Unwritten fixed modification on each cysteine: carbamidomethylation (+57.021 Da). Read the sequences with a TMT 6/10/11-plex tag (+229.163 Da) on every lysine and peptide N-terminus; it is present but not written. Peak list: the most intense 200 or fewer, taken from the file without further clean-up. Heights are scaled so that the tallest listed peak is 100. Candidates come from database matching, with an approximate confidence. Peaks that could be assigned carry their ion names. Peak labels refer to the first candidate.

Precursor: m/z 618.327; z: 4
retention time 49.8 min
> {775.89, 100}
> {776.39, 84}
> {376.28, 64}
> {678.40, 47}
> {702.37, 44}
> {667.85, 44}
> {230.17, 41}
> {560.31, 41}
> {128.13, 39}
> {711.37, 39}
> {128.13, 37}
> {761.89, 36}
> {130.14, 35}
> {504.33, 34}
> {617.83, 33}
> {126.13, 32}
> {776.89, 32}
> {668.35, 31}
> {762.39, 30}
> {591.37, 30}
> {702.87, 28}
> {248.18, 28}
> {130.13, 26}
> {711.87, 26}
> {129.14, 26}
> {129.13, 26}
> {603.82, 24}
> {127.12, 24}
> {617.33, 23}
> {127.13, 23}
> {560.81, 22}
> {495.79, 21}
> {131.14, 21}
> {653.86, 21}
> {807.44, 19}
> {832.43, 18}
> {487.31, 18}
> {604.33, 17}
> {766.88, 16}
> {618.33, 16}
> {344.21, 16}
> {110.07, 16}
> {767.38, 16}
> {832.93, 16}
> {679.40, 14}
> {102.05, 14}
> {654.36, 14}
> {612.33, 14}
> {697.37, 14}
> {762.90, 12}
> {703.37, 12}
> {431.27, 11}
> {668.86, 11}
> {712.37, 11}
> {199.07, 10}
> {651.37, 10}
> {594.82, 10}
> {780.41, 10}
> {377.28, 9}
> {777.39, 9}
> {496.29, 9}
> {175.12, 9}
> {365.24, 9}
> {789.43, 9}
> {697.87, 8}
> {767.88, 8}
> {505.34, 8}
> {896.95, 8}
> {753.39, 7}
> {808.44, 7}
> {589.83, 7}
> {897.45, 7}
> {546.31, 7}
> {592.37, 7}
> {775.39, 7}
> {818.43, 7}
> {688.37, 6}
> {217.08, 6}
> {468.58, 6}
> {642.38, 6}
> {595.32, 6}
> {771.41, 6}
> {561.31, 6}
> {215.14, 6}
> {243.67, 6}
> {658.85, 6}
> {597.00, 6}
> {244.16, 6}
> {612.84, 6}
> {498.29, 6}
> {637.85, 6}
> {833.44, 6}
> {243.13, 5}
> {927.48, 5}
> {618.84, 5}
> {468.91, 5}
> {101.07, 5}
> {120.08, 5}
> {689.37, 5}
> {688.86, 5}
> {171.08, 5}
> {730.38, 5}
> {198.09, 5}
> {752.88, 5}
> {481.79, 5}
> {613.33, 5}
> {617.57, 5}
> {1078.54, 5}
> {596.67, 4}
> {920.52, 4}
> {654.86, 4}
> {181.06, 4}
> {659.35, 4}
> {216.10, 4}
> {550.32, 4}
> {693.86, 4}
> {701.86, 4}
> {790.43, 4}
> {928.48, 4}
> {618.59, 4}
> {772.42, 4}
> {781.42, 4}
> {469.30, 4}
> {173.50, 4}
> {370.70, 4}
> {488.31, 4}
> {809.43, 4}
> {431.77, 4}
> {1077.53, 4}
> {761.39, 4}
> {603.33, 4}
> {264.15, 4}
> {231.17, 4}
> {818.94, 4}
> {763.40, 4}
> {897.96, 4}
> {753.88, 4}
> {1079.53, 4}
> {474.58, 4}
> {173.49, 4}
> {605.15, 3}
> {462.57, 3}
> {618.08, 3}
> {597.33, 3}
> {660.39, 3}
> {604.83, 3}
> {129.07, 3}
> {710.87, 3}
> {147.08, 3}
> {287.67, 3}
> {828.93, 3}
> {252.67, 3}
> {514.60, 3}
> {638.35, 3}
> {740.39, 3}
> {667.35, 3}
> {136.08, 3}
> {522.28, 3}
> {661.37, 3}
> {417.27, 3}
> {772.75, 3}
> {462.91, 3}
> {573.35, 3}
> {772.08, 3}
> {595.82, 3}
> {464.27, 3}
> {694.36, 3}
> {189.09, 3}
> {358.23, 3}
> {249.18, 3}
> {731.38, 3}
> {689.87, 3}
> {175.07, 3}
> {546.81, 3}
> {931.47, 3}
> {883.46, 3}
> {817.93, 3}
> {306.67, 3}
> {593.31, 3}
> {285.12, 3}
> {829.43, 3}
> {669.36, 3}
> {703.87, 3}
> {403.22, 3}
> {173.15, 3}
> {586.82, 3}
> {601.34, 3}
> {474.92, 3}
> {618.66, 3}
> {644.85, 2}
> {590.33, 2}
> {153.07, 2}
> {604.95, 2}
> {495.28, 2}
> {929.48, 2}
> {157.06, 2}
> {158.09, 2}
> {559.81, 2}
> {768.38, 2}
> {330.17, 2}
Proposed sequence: unknown
Neutral mass: 2469.279 Da

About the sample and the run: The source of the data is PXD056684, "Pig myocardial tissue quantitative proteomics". The sample was taken from Sus scrofa domesticus. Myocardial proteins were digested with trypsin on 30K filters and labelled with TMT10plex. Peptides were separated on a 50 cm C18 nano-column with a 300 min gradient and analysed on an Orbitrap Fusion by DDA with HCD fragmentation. Sample details: strain: Large White; material: myocardial tissue. The protease here was trypsin. Setup: Orbitrap Fusion, HCD.